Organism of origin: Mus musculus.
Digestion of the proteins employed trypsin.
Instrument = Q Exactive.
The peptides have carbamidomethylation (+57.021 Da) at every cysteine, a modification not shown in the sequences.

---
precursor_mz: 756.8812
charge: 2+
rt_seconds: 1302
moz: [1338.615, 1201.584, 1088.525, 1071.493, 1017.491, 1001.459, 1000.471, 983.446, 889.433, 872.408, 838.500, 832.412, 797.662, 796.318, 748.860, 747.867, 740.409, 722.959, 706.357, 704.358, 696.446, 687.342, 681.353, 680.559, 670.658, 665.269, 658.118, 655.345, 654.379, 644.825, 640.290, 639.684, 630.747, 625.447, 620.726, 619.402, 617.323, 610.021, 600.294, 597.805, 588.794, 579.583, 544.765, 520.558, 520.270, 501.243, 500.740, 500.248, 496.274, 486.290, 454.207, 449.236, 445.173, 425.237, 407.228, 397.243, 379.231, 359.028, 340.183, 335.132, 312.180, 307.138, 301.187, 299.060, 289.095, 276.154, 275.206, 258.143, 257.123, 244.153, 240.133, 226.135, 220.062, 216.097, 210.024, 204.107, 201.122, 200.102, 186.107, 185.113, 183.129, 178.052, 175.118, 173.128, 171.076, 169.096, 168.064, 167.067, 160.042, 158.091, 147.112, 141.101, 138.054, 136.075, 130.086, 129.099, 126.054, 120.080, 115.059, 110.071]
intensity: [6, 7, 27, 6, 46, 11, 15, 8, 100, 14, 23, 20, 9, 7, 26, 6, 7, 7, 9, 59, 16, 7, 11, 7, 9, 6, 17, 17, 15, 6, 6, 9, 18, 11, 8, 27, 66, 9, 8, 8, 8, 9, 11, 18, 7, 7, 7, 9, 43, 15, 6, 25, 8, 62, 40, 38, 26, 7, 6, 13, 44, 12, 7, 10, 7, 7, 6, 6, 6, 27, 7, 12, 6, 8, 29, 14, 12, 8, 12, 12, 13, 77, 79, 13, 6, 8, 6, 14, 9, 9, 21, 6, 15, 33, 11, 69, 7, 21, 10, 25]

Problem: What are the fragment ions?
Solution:
175.12 → y1
449.24 → y3
520.27 → y4
617.32 → y5
704.36 → y6
832.41 → y7
889.43 → y8
1017.49 → y9
1088.53 → y10
544.77 → y10^2+
644.83 → y12^2+
425.24 → b4
496.27 → b5
681.35 → b7
1201.58 → b12
158.09 → y1-NH3
600.29 → y5-NH3
872.41 → y8-NH3
1000.47 → y9-NH3
500.25 → y9-H2O^2+
500.74 → y9-NH3^2+
1071.49 → y10-NH3
407.23 → b4-H2O
397.24 → a4
141.10 → int(PA-CO)
169.10 → int(PA)
173.13 → int(LS-CO)
200.10 → int(AQ)
201.12 → int(LS)
216.10 → int(QS)
257.12 → int(AQG)
110.07 → imm H
501.24 → y9-NH3^2+ M+1

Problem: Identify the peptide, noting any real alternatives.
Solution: [Gln->pyro-Glu]-QLSLAQGQSPAHHR
Confidence in the match: 0.99

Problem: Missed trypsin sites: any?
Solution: No missed sites.

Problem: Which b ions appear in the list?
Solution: b4, b5, b7 and b12.

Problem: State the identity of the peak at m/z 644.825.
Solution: The identity of the m/z 644.825 peak is y12^2+: the last 12 residues (SLAQGQSPAHHR), charge 2+.

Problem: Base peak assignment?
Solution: m/z 889.433: y8, the last 8 residues (GQSPAHHR), charge 1+.